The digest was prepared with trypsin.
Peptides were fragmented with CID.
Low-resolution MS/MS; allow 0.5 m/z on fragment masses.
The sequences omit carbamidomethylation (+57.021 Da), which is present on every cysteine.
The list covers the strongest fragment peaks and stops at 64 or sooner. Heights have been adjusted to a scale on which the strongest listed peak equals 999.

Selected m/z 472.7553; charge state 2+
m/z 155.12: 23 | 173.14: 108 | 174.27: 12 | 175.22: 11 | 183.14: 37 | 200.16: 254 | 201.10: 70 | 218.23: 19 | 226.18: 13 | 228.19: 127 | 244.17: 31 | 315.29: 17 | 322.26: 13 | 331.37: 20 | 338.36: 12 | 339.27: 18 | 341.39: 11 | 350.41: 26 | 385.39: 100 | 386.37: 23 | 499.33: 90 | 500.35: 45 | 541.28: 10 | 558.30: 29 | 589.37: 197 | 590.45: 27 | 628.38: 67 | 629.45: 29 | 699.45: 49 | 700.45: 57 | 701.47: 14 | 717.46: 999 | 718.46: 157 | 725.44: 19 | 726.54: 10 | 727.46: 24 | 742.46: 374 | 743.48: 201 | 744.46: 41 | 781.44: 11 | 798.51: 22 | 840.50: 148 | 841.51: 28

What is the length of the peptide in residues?
8 residues long.

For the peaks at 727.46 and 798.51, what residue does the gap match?
That is a gap of 71.05, so it matches alanine (A) (residue mass 71.04).

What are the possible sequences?
  NIQEELAK, very high, 99%

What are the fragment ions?
200.16  a2 or y2-H2O
218.23  y2
228.19  b2
331.37  y3
589.37  y5
590.45  y5 13C
700.45  y6-NH3
701.47  y6-NH3 13C
717.46  y6
718.46  y6 13C
727.46  b6
798.51  b7

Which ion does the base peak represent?
Peak m/z 717.46 -> y6: the last 6 residues (QEELAK), charge 1+.

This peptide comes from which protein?
Elongation factor G 2 (fusA2, Q6MP77, Bdellovibrio bacteriovorus), residues 684 to 691.

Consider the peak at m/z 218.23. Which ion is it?
Assignment for m/z 218.23: y2, i.e. the last 2 residues (AK), charge 1+.

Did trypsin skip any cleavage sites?
Count: 0.